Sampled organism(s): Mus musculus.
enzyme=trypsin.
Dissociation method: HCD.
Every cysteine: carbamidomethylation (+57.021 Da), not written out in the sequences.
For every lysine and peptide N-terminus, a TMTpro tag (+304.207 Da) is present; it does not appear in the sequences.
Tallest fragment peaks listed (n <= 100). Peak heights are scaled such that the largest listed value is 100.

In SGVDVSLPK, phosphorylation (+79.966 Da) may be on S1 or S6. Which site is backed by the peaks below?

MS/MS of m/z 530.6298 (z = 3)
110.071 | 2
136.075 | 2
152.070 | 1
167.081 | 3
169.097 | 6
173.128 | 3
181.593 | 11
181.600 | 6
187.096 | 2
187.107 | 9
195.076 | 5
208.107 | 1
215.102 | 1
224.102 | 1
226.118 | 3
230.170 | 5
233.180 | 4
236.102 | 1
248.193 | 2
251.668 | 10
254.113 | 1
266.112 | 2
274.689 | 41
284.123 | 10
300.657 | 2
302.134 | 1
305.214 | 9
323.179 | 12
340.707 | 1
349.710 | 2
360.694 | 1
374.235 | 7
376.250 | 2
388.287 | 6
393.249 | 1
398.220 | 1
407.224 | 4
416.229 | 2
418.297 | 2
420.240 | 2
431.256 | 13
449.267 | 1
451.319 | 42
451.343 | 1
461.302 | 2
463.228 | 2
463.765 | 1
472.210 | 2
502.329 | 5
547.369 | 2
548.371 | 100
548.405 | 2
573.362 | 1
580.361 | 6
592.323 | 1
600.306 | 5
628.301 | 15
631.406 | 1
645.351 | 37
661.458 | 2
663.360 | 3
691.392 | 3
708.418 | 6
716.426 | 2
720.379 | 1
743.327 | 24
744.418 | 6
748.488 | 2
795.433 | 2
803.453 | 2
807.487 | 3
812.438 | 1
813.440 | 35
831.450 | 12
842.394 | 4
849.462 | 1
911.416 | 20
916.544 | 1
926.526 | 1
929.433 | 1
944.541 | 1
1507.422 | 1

There is a fit between b3 at 628.301, b4 at 743.327 and b5 at 842.394 and S1, and none between b3 at 628.301, b4 at 743.327 and b5 at 842.394 and S6. The answer is S1, corresponding to S(ph)GVDVSLPK.

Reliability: 99%
What each peak is: 451.319 y1 | 548.371 y2 | 274.689 y2^2 | 661.458 y3 | 748.488 y4 | 472.210 b1 | 628.301 b3 | 743.327 b4 | 842.394 b5 | 929.433 b6 | 431.256 b2-98 | 645.351 b4-98 | 744.418 b5-98 | 831.450 b6-98 | 911.416 b6-18 | 944.541 b7-98 | 600.306 a3 | 169.097 int VS-18 | 187.107 int VS | 215.102 int VD | 284.123 int DVS-18 | 302.134 int DVS | 305.214 whole tag